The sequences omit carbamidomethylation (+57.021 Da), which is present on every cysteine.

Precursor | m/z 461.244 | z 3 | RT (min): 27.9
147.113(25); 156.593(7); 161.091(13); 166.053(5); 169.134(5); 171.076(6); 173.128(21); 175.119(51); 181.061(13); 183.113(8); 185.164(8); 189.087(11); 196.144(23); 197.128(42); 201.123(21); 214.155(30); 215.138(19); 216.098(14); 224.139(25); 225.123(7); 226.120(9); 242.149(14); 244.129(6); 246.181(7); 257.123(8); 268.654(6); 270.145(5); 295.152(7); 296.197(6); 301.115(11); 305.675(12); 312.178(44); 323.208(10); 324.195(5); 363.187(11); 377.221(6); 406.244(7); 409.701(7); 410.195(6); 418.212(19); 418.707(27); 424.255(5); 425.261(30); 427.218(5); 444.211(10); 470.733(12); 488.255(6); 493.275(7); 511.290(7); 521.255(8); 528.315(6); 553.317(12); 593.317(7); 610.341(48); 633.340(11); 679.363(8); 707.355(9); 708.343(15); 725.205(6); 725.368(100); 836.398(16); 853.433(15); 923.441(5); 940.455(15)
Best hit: QLVTSQN(deam)GQIHR (prob. 0.99)
Modifications: deamidation on N7
Formula: C57H96N20O20
Intensity explained: 70%
Backbone bonds with an ion: 10 of 11
Residues whose order the peaks leave open: Q1-L2
Explained peaks:
147.113(25) <n/a>; 156.593(7) <y2(2+)>; 161.091(13) <internal-TS-CO>; 166.053(5) <n/a>; 169.134(5) <n/a>; 171.076(6) <internal-TS-H2O>; 173.128(21) <internal-VT-CO>; 175.119(51) <y1>; 181.061(13) <n/a>; 183.113(8) <internal-VT-H2O>; 185.164(8) <n/a>; 189.087(11) <internal-TS>; 196.144(23) <n/a>; 197.128(42) <n/a>; 201.123(21) <internal-VT>; 214.155(30) <a2>; 215.138(19) <n/a>; 216.098(14) <internal-SQ>; 224.139(25) <b2-H2O>; 225.123(7) <b2-NH3>; 226.120(9) <n/a>; 242.149(14) <b2>; 244.129(6) <n/a>; 246.181(7) <n/a>; 257.123(8) <n/a>; 268.654(6) <y4-NH3(2+)>; 270.145(5) <n/a>; 295.152(7) <y2-NH3>; 296.197(6) <n/a>; 301.115(11) <internal-QN(deam)G>; 305.675(12) <y5(2+)>; 312.178(44) <y2>; 323.208(10) <b3-H2O>; 324.195(5) <b3-NH3>; 363.187(11) <y6(2+)>; 377.221(6) <n/a>; 406.244(7) <n/a>; 409.701(7) <n/a>; 410.195(6) <n/a>; 418.212(19) <n/a>; 418.707(27) <y7-NH3(2+)>; 424.255(5) <b4-H2O>; 425.261(30) <y3>; 427.218(5) <y7(2+)>; 444.211(10) <n/a>; 470.733(12) <y8(2+)>; 488.255(6) <n/a>; 493.275(7) <n/a>; 511.290(7) <b5-H2O>; 521.255(8) <y9(2+)>; 528.315(6) <n/a>; 553.317(12) <y4>; 593.317(7) <y5-NH3>; 610.341(48) <y5>; 633.340(11) <n/a>; 679.363(8) <n/a>; 707.355(9) <n/a>; 708.343(15) <y6-NH3>; 725.205(6) <n/a>; 725.368(100) <y6>; 836.398(16) <y7-NH3>; 853.433(15) <y7>; 923.441(5) <y8-NH3>; 940.455(15) <y8>

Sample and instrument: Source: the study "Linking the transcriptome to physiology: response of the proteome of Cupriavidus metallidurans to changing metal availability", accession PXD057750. Derived from Cupriavidus metallidurans CH34. Experimental condition: medium: Tris-buffered mineral salt medium with sodium gluconate. The proteins were cleaved with trypsin. Fragment spectra were generated by HCD and measured on Orbitrap Exploris 480.